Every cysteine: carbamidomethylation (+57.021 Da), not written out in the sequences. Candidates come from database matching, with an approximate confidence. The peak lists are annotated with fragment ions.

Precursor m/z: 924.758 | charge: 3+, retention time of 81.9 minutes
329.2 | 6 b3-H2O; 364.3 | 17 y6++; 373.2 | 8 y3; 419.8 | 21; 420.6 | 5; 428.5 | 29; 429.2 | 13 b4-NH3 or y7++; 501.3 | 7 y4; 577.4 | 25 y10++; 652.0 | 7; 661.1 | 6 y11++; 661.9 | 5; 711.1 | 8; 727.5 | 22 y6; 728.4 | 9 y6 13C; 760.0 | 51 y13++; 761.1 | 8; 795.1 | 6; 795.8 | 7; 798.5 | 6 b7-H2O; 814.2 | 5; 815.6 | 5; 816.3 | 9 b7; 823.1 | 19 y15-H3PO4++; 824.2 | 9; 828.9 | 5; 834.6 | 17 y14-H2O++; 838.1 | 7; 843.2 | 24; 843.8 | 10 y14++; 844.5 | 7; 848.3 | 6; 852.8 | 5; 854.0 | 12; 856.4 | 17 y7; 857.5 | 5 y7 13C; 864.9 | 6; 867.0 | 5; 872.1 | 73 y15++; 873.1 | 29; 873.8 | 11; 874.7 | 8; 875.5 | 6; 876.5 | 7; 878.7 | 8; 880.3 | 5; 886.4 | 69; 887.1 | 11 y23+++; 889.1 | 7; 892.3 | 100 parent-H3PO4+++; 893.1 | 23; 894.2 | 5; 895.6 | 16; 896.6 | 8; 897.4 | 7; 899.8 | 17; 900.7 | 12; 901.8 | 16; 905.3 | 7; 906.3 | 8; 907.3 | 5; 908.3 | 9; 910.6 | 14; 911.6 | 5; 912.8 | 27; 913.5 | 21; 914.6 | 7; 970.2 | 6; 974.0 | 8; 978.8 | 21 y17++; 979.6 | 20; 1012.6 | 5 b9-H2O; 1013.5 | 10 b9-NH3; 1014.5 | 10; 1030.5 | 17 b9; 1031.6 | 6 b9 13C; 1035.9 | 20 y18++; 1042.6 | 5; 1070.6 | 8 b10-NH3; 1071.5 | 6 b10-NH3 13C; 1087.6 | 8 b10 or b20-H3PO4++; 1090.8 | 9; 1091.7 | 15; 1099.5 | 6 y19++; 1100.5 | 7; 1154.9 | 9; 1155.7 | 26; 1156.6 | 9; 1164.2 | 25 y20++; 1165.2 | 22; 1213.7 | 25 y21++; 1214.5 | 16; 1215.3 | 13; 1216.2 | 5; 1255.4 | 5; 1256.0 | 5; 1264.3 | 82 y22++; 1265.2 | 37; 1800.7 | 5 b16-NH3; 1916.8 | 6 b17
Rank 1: NMTVEQLLTGS(+79.97)PTS(+79.97)PTVEPEKPTR
Estimated confidence: good
Alternative assignments: NMTVEQLLTGS(+79.97)PT(+79.97)SPTVEPEKPTR, speculative
The fragments leave the site open.
Modifications: phosphorylation on S11 and phosphorylation on S14; Elemental formula: C111H188N30O46P2S; Intensity explained: 47%; Bonds covered: 16 of 23; Precursor neutral mass: 2771.252 Da; Order not fixed by the main ion series: L8-T9, P12-T13, P15-V17, P19-E20, P22-R24

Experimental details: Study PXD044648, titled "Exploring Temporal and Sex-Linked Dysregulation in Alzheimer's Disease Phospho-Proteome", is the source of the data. The sample under study is from Mus musculus. The digesting enzyme was trypsin. The peptide ions were fragmented by CID; the mass spectrometer was LTQ Orbitrap Elite. MS2 resolution: low (0.5 m/z tolerance).